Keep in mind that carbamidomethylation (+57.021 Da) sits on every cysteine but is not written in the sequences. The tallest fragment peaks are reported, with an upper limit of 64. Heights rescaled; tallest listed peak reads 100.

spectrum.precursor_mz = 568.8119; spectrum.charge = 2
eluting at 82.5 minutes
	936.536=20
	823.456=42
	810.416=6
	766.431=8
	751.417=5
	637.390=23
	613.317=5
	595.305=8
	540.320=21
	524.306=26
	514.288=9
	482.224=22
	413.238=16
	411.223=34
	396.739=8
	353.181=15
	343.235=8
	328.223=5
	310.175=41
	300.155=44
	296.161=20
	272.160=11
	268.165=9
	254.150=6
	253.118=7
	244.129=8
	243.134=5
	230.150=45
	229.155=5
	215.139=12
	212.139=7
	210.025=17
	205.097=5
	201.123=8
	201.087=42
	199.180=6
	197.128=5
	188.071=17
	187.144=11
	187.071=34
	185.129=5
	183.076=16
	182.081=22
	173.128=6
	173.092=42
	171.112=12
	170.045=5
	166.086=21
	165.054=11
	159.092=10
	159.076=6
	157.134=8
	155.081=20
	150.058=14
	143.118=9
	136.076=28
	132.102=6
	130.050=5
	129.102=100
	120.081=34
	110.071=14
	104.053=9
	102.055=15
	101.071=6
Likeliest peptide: EALGEIITKY [99%]
Modified residues: none; Theoretical neutral mass: 1135.6125 Da; Share of listed intensity explained: 62%; Taxon: Homo sapiens; Measured neutral mass: 1135.609 Da; Stretches of unproven order: E1-A2
Annotation: 102.06 = a1; 136.08 = imm. Y; 143.12 = int LG-CO; 157.13 = int AL-CO; 159.08 = int GE-CO; 171.11 = int LG; 173.09 = a2; 182.08 = y1; 183.08 = b2-H2O; 185.13 = int AL; 187.07 = int GE; 187.14 = int IT-CO; 197.13 = int IT-H2O; 201.09 = b2; 212.14 = int TK-H2O; 215.14 = int IT; 230.15 = int TK; 243.13 = int EI; 296.16 = b3-H2O; 300.16 = int LGE; 310.18 = y2; 328.22 = int IIT; 343.24 = int ITK; 353.18 = b4-H2O; 411.22 = y3; 413.24 = int LGEI; 482.22 = b5-H2O; 524.31 = y4; 595.31 = b6-H2O; 613.32 = b6; 637.39 = y5; 766.43 = y6; 823.46 = y7; 936.54 = y8

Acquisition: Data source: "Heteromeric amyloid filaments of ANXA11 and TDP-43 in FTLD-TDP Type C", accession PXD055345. Species sampled: Homo sapiens. The sample: material: prefrontal cortex, sarkosyl-insoluble filament extract; clinical group: FTLD-TDP type C; extract: sarkosyl-insoluble, chymotrypsin digest; fraction: 2. The digestion used chymotrypsin. For these measurements the instrument was Q Exactive Plus and fragmentation was done by HCD.